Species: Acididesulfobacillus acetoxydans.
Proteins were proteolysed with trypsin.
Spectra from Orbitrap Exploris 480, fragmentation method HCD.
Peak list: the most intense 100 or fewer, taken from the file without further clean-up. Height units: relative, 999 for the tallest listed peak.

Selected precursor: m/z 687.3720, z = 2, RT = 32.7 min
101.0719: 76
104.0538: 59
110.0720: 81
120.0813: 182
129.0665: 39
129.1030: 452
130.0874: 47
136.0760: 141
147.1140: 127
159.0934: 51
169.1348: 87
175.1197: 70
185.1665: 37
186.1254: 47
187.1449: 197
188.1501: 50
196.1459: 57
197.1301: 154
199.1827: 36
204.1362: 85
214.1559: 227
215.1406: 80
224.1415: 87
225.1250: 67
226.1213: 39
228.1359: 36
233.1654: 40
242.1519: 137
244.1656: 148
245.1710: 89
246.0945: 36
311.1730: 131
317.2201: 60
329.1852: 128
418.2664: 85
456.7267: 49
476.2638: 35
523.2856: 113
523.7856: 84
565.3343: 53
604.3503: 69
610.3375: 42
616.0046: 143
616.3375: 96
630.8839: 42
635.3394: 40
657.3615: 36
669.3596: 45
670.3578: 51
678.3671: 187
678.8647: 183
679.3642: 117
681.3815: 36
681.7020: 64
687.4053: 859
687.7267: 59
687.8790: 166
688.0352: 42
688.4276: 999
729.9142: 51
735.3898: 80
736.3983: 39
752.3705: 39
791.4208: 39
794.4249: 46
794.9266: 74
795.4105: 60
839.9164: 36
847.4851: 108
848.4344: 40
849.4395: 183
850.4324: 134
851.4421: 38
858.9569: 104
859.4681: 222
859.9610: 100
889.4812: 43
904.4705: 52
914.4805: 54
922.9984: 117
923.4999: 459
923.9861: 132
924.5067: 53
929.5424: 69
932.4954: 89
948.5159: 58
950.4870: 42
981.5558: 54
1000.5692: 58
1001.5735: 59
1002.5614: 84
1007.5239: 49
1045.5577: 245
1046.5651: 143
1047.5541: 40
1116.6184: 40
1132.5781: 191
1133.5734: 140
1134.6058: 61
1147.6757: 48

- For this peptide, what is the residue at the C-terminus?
  That is lysine (K).

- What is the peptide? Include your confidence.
  QLSPVNMWTLGK, 99%

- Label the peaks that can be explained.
  y1 (147.1140); y2 (204.1362); y3 (317.2201); y4 (418.2664); y5 (604.3503); y6 (735.3898); y7 (849.4395); y8 (948.5159); y9 (1045.5577); y9^2 (523.2856); y10 (1132.5781); b2 (242.1519); b3 (329.1852); y1-18 (129.1030); y1-17 (130.0874); y2-18 (186.1254); b2-18 (224.1415); b2-17 (225.1250); b3-18 (311.1730); b7-18 (752.3705); a1 (101.0719); a2 (214.1559); prec-18^2 (678.3671); immonium M (104.0538); immonium W (159.0934); y9^2+i (523.7856); prec-18^2+i (678.8647); prec-18^2+2i (679.3642); y6+i (736.3983); y9+i (1046.5651); y10+i (1133.5734)

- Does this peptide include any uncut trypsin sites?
  Missed sites: 0.

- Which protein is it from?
  Multi-copper enzyme maturation ABC-type transport system permease component-like protein (DEACI_2041, A0A8S0XYJ0), residues 26 to 37.

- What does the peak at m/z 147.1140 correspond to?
  At m/z 147.1140: y1, corresponding to the last residue (K), charge 1+.